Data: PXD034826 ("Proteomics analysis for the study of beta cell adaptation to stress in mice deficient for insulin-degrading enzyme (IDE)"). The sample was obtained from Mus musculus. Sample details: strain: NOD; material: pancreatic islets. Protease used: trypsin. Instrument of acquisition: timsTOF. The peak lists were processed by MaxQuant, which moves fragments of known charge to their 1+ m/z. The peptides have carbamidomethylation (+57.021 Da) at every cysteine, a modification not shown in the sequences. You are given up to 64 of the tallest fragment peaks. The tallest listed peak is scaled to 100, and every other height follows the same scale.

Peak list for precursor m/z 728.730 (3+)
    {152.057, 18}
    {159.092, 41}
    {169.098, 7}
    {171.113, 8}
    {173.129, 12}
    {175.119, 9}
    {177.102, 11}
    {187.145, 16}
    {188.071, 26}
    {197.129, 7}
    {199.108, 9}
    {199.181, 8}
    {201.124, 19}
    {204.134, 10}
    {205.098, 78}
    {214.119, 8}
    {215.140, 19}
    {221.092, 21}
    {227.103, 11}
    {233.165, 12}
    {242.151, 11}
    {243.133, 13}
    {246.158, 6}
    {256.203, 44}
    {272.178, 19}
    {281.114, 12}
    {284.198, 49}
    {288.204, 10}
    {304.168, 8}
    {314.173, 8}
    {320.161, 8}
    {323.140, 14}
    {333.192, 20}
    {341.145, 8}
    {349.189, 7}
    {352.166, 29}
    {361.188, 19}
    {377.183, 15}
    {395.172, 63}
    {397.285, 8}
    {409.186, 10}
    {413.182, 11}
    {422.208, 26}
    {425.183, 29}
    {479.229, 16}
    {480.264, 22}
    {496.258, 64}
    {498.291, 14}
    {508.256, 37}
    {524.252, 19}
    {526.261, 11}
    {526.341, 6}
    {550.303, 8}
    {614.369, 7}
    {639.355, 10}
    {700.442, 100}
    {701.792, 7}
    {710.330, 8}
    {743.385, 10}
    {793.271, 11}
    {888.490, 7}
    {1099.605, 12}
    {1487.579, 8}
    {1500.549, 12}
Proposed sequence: unassigned